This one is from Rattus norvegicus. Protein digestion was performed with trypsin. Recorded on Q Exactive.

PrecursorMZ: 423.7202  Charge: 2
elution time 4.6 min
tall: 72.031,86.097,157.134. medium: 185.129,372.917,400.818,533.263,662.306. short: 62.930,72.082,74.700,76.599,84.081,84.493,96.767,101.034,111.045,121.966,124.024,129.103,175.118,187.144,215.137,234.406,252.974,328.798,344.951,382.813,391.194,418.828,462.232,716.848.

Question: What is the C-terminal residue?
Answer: Arginine (R)

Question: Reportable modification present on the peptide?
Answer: The answer is no.

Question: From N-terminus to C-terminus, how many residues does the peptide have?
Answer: The peptide has 8 residues.

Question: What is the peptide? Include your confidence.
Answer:
- ALEAASER | 0.99

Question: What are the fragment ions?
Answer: 175.118 (y1), 391.194 (y3), 462.232 (y4), 533.263 (y5), 662.306 (y6), 185.129 (b2), 157.134 (a2), 86.097 (imm. L/I)

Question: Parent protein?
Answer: Beta-ureidopropionase (Upb1, Q03248), residues 43 to 50.

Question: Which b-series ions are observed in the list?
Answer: b2.